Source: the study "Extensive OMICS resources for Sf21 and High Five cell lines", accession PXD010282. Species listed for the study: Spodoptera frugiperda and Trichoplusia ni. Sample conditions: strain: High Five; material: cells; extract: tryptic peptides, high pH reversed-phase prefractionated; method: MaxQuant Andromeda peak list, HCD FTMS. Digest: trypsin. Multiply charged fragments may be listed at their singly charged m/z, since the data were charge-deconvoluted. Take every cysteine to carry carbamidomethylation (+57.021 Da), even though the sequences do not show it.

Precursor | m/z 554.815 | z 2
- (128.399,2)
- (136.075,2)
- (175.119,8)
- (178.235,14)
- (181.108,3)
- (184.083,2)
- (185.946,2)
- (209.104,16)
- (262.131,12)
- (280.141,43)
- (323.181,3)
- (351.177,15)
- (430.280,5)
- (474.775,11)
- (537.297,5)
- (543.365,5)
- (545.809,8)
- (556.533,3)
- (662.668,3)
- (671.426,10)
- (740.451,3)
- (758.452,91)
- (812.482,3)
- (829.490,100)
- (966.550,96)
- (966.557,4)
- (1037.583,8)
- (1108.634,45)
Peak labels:
* 829.490 = y8
* 966.550 = y9
* 758.452 = y7
* 280.141 = b3
* 209.104 = AH internal
* 351.177 = b4
* 262.131 = b3-18
* 474.775 = y9-18^2
* 671.426 = y6
* 1037.583 = y10
* 175.119 = y1
* 545.809 = prec-18^2
* 430.280 = y4
* 543.365 = y5
* 181.108 = AH-28 internal
* 740.451 = y7-18
* 323.181 = a4
Proposed sequence: AAHASQLAALR
Posterior probability: 99%
Competing matches: none
Mods: none
Formula: C47H81N17O14
Intensity explained: 84%
Cleavages seen: 8 of 10
Species: Trichoplusia ni
Precursor neutral mass: 1107.615 Da
Order not shown by the fragments: A8-L10